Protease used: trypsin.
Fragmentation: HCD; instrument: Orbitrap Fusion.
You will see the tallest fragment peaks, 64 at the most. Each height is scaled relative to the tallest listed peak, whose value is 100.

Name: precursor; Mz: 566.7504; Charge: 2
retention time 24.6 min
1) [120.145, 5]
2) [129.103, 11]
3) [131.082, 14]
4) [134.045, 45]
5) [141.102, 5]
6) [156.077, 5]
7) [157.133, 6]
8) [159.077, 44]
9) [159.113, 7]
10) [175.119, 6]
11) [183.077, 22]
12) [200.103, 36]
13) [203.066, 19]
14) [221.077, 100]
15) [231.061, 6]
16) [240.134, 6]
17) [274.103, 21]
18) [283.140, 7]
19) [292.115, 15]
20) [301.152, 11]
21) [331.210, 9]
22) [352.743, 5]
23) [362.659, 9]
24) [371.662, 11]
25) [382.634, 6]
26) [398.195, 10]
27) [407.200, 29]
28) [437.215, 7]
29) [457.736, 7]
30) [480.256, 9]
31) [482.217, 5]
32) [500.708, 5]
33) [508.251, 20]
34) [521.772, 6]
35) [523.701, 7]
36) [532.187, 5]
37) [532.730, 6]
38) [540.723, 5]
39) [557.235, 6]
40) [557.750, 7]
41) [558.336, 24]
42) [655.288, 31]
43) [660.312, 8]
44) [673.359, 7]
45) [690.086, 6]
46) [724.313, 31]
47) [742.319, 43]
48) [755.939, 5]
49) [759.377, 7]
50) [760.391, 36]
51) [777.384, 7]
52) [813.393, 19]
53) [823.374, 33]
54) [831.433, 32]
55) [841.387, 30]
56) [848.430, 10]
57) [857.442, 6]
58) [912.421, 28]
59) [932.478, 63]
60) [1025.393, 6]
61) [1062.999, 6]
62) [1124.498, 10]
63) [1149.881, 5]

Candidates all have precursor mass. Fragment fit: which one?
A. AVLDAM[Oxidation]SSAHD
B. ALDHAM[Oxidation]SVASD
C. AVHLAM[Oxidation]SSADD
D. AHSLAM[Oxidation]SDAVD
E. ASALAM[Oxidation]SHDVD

B, ALDHAM[Oxidation]SVASD.

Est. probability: 0.99
Fragment annotation:
int. AS-CO	131.082
y(1)	134.045
a(2)	157.133
int. AS	159.077
y(2)-H2O	203.066
y(2)	221.077
y(3)-H2O	274.103
y(3)	292.115
b(7)-H2O++	362.659
b(7)++	371.662
b(4)	437.215
a(5)	480.256
b(5)	508.251
parent-H2O++	557.750
b(6)	655.288
b(7)-H2O	724.313
b(7)	742.319
b(8)-CH4SO	777.384
a(8)	813.393
b(8)-H2O	823.374
b(8)	841.387
b(9)-CH4SO	848.430
b(9)	912.421